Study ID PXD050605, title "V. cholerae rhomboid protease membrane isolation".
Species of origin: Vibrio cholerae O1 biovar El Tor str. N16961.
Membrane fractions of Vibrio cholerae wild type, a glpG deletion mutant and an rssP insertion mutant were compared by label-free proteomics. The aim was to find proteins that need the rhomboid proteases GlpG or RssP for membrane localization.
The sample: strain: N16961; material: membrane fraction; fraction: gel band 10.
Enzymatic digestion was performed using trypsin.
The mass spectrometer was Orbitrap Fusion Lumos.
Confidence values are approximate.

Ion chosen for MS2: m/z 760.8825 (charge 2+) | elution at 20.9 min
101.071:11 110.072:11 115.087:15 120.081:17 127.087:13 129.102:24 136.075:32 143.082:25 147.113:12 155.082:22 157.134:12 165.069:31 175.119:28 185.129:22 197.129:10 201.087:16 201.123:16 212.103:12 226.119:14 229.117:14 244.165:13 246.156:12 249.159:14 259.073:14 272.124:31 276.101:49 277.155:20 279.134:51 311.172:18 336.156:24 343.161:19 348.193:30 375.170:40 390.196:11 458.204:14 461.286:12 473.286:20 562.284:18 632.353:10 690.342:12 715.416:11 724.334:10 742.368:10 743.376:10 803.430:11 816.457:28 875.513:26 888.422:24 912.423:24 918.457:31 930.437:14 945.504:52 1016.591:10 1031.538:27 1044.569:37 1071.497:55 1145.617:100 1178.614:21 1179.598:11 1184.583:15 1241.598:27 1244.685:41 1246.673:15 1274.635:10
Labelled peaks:
  101.071 imm(Q)
  115.087 a2
  120.081 imm(F)
  129.102 y1-H2O
  143.082 b2
  147.113 y1
  272.124 b3
  343.161 b4
  562.284 y5
  690.342 y6
  803.430 y7
  918.457 y8
  1031.538 y9
  1178.614 y10
Call: AAEAFLDIQTQEGK - 99%
Mods: none; Chemical formula: C66H105N17O24; Calculated monoisotopic mass: 1519.7518 Da; Share of listed intensity explained: 19%; Neutral mass: 1519.750 Da; Residues the ladder does not order: T10-G13